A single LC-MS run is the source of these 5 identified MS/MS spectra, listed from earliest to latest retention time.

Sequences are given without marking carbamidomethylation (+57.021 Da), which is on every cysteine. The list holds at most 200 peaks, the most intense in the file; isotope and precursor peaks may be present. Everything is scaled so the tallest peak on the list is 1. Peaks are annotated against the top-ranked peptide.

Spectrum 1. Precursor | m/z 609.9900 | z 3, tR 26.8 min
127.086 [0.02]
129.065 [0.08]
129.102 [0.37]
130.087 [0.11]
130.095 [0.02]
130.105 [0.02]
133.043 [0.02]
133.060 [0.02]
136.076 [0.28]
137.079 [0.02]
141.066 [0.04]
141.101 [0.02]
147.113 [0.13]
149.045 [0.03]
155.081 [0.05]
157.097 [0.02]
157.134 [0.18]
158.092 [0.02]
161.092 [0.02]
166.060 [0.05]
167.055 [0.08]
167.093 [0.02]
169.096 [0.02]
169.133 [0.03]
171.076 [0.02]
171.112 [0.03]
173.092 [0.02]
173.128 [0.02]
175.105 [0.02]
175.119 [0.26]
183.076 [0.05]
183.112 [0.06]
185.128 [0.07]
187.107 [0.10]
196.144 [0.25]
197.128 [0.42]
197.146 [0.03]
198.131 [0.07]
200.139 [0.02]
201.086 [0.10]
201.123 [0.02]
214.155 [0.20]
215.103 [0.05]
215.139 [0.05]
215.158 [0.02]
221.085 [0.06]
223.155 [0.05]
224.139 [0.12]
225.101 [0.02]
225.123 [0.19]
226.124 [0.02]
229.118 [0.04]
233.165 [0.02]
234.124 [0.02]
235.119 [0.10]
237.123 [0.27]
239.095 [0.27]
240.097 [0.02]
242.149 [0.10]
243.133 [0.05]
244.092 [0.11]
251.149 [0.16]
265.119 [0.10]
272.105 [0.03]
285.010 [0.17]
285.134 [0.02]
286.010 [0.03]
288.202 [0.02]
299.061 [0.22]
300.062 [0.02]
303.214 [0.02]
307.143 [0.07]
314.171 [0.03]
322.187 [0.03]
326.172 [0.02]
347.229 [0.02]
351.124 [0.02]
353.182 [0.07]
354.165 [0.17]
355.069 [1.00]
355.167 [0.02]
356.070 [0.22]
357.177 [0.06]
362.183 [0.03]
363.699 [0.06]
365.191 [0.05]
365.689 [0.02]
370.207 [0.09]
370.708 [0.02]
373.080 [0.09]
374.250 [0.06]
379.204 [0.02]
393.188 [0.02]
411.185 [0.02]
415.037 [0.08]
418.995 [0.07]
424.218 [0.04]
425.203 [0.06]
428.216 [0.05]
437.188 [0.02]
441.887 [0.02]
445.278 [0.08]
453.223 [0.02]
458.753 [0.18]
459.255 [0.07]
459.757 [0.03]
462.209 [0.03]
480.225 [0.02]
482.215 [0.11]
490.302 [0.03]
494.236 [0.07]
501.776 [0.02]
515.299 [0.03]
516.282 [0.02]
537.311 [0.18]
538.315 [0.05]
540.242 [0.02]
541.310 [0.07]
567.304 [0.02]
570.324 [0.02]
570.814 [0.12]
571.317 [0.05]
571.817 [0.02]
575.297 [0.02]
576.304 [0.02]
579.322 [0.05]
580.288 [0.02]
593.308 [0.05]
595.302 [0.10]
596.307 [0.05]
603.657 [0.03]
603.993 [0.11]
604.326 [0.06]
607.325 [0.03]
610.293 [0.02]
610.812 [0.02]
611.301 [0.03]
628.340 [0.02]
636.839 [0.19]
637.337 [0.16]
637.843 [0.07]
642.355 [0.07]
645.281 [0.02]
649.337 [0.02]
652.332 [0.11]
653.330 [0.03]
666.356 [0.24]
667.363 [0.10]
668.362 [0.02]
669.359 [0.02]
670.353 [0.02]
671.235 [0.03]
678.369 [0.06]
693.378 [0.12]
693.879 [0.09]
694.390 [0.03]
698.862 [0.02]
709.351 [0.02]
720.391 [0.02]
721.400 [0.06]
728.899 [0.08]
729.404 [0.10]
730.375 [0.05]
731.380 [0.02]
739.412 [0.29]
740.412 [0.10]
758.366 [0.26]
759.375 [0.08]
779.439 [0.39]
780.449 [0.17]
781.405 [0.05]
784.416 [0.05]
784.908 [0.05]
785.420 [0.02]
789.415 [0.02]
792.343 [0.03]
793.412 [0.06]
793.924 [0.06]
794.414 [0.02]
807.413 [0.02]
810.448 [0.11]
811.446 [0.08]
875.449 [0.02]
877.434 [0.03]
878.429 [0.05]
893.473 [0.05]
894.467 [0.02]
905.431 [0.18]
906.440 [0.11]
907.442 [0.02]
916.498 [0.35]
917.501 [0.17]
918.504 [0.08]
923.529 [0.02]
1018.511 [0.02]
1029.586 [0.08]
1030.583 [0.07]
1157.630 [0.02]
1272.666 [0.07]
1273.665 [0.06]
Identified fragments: imm Y at 136.076; imm Y 13C at 137.079; y1-NH3 at 158.092; y1 at 175.119; a2 at 214.155; a2 13C at 215.158; b2-H2O at 224.139; b2-NH3 at 225.123; b2-NH3 13C at 226.124; b2 at 242.149; y2 at 303.214; int LEA at 314.171; b3-H2O at 353.182; b3-NH3 at 354.165; b3-NH3 13C at 355.167; int IDQ at 357.177; y3 at 374.250; b4-H2O at 424.218; b4-NH3 at 425.203; int AIDQ at 428.216; y7^2 at 458.753; y7^2 13C at 459.255; y7^2 13C2 at 459.757; int DQLH at 494.236; y8^2 at 515.299; y4 at 537.311; y4 13C at 538.315; y9-H2O^2 at 570.324; y9-NH3^2 at 570.814; y9-NH3^2 13C at 571.317; y9-NH3^2 13C2 at 571.817; y9^2 at 579.322; precursor-H2O^3 at 603.657; precursor-NH3^3 at 603.993; precursor-NH3^3 13C at 604.326; y10^2 at 636.839; y10^2 13C at 637.337; y10^2 13C2 at 637.843; y5-NH3 at 649.337; b6-H2O at 652.332; b6-H2O 13C at 653.330; y5 at 666.356; y5 13C at 667.363; y5 13C2 at 668.362; y11^2 at 693.378; y11^2 13C at 693.879; y12-NH3^2 at 720.391; y12^2 at 728.899; y12^2 13C at 729.404; y6 at 779.439; y6 13C at 780.449; y13-H2O^2 at 784.416; y13-NH3^2 at 784.908; y13^2 at 793.412; b8-H2O at 893.473; y7 at 916.498; y7 13C at 917.501; y7 13C2 at 918.504; y8 at 1029.586; y8 13C at 1030.583; y9 at 1157.630; y10 at 1272.666; y10 13C at 1273.665
Candidate: QLEAIDQLHLEYAKR selected as M+1
Confidence: highly likely
Calculated monoisotopic mass: 1825.9686 Da; Intensity explained: 39%; Bonds covered: 13 of 14

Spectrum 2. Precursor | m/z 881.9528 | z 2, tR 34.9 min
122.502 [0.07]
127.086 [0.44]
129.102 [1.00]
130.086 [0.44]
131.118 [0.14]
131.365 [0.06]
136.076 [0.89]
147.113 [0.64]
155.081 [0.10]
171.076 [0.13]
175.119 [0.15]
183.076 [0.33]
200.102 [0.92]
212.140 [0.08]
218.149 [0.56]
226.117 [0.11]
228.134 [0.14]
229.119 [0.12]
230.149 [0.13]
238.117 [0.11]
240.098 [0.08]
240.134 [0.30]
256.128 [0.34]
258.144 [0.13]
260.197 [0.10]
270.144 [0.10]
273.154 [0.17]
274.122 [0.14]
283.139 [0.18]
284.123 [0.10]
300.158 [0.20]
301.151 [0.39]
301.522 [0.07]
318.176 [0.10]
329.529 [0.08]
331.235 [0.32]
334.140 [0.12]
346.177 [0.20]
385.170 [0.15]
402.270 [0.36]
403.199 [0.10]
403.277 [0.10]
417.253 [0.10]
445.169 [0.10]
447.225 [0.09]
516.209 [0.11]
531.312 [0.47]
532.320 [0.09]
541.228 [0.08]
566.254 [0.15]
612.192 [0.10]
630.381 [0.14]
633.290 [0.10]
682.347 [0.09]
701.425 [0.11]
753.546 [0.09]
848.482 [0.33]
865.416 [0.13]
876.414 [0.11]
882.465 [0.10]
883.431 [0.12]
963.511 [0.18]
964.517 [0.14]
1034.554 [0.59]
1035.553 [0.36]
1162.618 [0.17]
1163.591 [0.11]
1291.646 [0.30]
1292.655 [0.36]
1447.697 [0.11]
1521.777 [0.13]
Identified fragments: y1-H2O at 129.102; y1-NH3 at 130.086; y1 at 147.113; b2-NH3 at 183.076; b2 at 200.102; y2 at 218.149; int VE at 229.119; a3 at 273.154; b3-H2O at 283.139; b3-NH3 at 284.123; int AVE at 300.158; b3 at 301.151; y3 at 331.235; int ADF at 334.140; y4 at 402.270; y4 13C at 403.277; int FAVE at 447.225; y5 at 531.312; y5 13C at 532.320; y6 at 630.381; y7 at 701.425; y8 at 848.482; y9 at 963.511; y9 13C at 964.517; y10 at 1034.554; y10 13C at 1035.553; y11 at 1162.618; y12 at 1291.646; y12 13C at 1292.655
Candidate: AQTK[+43.0058]EQADFAVEALAK
Confidence: almost certain
Calculated monoisotopic mass: 1761.8897 Da; Mass error: +0.7 ppm; Intensity explained: 60%; Bonds covered: 14 of 15

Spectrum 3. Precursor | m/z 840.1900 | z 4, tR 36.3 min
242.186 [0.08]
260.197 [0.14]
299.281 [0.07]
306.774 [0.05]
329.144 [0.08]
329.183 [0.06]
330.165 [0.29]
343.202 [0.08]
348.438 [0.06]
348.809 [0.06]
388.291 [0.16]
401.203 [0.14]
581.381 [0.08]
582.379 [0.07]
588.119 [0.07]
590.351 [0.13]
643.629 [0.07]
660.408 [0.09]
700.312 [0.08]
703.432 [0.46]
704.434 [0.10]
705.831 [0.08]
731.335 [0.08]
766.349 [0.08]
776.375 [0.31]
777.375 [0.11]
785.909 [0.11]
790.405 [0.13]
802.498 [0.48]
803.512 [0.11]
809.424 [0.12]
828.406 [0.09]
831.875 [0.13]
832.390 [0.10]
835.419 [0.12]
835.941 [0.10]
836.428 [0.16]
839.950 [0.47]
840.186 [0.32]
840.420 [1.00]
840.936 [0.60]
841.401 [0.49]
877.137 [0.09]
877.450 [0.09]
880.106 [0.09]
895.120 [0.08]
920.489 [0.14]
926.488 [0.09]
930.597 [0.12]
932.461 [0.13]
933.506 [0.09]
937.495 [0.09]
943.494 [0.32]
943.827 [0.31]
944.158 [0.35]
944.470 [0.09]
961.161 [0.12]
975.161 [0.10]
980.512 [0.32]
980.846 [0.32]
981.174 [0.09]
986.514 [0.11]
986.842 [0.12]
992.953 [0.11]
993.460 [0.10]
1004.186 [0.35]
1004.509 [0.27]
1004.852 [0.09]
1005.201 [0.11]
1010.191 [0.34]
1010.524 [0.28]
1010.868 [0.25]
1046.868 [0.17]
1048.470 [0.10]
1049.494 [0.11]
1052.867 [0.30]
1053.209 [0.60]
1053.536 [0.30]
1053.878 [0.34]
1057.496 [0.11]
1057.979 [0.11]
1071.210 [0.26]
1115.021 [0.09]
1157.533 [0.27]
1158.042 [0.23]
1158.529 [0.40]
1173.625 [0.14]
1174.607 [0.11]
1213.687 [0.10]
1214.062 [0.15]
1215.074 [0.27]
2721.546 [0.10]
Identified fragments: y2-H2O at 242.186; y2 at 260.197; int EAQ at 329.144; int AEK at 329.183; b3 at 330.165; y3 at 388.291; b4 at 401.203; y5 at 590.351; y6 at 703.432; y6 13C at 704.434; y7 at 802.498; y8 at 930.597; y23^3 at 943.494; y23^3 13C at 943.827; y23^3 13C2 at 944.158; y26^3 at 1052.867; y26^3 13C at 1053.209; y26^3 13C2 at 1053.536; y26^3 13C3 at 1053.878; b19^2 at 1157.533; b19^2 13C at 1158.042; b20^2 at 1214.062
Candidate: SLEAQAEKYSQKEDRYEEEIKVLSDKLK selected as M+1
Confidence: highly likely
Calculated monoisotopic mass: 3355.7147 Da; Intensity explained: 32%; Bonds covered: 11 of 27

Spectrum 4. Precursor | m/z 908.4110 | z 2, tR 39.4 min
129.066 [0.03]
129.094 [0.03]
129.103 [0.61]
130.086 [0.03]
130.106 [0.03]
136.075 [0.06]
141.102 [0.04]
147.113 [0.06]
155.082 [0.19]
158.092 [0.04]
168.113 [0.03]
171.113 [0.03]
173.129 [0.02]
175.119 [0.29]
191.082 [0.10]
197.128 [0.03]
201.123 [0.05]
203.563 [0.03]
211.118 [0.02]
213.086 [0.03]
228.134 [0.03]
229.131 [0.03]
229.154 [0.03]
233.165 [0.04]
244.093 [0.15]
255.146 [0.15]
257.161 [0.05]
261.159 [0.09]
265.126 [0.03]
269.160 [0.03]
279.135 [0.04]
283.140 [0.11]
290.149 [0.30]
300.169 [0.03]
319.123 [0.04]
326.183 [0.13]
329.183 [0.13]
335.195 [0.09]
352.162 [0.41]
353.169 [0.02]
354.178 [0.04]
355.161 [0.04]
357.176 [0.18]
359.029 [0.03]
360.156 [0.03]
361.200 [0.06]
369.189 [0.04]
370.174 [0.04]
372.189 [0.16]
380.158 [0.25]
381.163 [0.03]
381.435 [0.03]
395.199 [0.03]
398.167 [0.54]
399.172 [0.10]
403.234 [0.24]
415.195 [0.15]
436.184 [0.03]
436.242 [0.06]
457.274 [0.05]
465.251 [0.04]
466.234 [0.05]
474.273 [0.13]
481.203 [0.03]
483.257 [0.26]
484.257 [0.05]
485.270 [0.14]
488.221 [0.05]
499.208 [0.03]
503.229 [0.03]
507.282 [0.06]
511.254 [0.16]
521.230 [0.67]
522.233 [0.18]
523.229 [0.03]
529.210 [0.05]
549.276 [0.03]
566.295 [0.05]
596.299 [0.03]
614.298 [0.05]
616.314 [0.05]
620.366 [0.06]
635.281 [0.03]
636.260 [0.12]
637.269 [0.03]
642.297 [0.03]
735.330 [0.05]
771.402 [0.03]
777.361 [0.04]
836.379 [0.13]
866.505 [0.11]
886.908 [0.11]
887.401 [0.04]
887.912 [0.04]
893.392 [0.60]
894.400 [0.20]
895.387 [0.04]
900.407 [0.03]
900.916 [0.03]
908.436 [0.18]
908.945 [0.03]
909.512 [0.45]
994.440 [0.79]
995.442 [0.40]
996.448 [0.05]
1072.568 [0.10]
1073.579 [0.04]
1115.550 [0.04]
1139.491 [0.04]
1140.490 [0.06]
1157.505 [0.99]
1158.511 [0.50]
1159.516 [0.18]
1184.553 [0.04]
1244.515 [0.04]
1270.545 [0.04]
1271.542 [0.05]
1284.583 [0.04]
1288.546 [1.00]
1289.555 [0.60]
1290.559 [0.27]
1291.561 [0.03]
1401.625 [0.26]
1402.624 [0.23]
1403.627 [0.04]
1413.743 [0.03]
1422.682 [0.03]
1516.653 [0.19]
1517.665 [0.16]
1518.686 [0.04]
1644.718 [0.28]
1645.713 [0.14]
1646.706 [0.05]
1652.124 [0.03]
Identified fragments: int GA at 129.066; imm Y at 136.075; y1-NH3 at 158.092; int TV-CO at 173.129; y1 at 175.119; int TV at 201.123; b2-H2O at 211.118; b2 at 229.131; int GAD at 244.093; b3-NH3 at 283.140; b3 at 300.169; int GADI at 357.176; y2 at 361.200; b4-NH3 at 398.167; b4-NH3 13C at 399.172; b4 at 415.195; b5-NH3 at 511.254; y3 at 521.230; y3 13C at 522.233; y4 at 636.260; y4 13C at 637.269; b6-NH3 at 642.297; y5 at 735.330; y6 at 836.379; y7 at 893.392; y7 13C at 894.400; y8 at 994.440; y8 13C at 995.442; y8 13C2 at 996.448; y9-H2O at 1139.491; y9-NH3 at 1140.490; y9 at 1157.505; y9 13C at 1158.511; y9 13C2 at 1159.516; y10-H2O at 1270.545; y10-NH3 at 1271.542; y10 at 1288.546; y10 13C at 1289.555; y10 13C2 at 1290.559; y10 13C3 at 1291.561; y11 at 1401.625; y11 13C at 1402.624; y11 13C2 at 1403.627; y12 at 1516.653; y12 13C at 1517.665; y14 at 1644.718; y14 13C at 1645.713; y14 13C2 at 1646.706
Candidate: [+43.0058]-KGADIMYTGTVDCWR
Confidence: almost certain
Calculated monoisotopic mass: 1814.8080 Da; Mass error: -0.3 ppm; Intensity explained: 61%; Bonds covered: 14 of 14

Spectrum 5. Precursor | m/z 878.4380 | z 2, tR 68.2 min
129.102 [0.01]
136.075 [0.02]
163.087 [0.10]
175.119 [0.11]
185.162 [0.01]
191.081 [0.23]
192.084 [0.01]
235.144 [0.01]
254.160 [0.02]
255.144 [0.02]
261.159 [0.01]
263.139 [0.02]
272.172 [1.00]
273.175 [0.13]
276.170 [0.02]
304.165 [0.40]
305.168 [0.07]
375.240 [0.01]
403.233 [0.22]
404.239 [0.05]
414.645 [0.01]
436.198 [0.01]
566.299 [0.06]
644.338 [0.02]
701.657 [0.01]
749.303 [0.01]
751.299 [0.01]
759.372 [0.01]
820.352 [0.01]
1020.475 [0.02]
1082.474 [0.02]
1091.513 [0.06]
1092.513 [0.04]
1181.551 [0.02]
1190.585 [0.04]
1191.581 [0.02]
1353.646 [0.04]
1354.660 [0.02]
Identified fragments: imm Y at 136.075; a1 at 163.087; y1 at 175.119; b1 at 191.081; b1 13C at 192.084; int VY-CO at 235.144; y2-H2O at 254.160; y2-NH3 at 255.144; int VY at 263.139; y2 at 272.172; y2 13C at 273.175; a2 at 276.170; b2 at 304.165; b2 13C at 305.168; a3 at 375.240; b3 at 403.233; b3 13C at 404.239; b4 at 566.299; y5 at 644.338; y8 at 1020.475; y9 at 1091.513; y9 13C at 1092.513; y10 at 1190.585; y10 13C at 1191.581; y11 at 1353.646; y11 13C at 1354.660
Candidate: [+43.0058]-FLVYVANFDEKDPR
Confidence: almost certain
Calculated monoisotopic mass: 1754.8628 Da; Mass error: -0.8 ppm; Intensity explained: 95%; Bonds covered: 9 of 13

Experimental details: The origin of the sample is Homo sapiens. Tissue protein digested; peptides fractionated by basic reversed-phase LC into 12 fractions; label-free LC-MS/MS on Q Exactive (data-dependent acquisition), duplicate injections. Sample details: material: lung tissue; clinical group: adjacent non-tumor lung; method: label-free LC-MS/MS, Q Exactive, basic reversed-phase fractionation; fraction: bRPLC fraction 06. Digestion enzyme: trypsin. Fragmented by HCD.